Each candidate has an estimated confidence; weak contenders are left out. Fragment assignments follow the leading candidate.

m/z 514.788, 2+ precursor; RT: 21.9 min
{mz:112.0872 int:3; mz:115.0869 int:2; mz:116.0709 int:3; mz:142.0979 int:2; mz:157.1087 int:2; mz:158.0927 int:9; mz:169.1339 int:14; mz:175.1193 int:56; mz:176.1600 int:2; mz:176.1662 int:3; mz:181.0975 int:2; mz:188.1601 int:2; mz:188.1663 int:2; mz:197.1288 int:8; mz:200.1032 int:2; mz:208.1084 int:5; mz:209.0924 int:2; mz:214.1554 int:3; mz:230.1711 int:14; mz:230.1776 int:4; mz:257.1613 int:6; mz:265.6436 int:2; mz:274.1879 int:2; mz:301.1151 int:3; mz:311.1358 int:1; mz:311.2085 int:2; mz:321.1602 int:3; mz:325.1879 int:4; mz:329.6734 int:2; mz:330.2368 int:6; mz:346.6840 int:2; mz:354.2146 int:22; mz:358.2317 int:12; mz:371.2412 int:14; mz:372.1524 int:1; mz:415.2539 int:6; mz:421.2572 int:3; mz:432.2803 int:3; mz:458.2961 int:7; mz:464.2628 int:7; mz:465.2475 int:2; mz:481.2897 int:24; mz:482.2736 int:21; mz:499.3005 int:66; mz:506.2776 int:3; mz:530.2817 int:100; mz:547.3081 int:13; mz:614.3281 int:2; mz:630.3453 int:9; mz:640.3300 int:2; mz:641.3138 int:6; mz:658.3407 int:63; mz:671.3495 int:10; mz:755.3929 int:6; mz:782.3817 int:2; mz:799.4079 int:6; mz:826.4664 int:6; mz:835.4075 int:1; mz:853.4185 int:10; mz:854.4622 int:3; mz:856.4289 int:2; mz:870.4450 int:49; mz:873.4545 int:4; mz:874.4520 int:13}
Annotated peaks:
- 112.09: immonium R-NH3
- 157.11: y1-H2O+
- 158.09: y1-NH3+
- 169.13: int. PV-CO
- 175.12: y1+
- 197.13: int. PV
- 230.17: intact tag
- 257.16: y2-NH3+
- 274.19: y2+
- 301.12: int. GDQ
- 325.19: int. QPV
- 330.24: a1+
- 354.21: y3-NH3+
- 358.23: b1+
- 371.24: y3+
- 415.25: b2+
- 481.29: y4-H2O+
- 482.27: y4-NH3+
- 499.30: y4+
- 506.28: p-NH3++
- 530.28: b3+
- 614.33: y5+
- 630.35: a4+
- 640.33: b4-H2O+
- 641.31: b4-NH3+
- 658.34: b4+
- 671.35: y6+
- 755.39: b5+
- 826.47: a6+
- 854.46: b6+
Call: [TMT6plex]-QGDQPVR
Probability correct: 0.99
Elemental formula: C40[13C]4H74N13[15N]O14 | Share of listed intensity explained: 75% | Backbone bonds with an ion: 6 of 6 | Protein's organism: Homo sapiens | Neutral mass: 1027.561 Da

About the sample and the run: Organisms in this study: Homo sapiens and Mus musculus. The sample: material: patient-derived xenograft tumor; clinical group: ER-positive breast cancer; fraction: 05. The digesting enzyme was trypsin. Tandem mass spectra were obtained on LTQ Orbitrap by means of HCD fragmentation.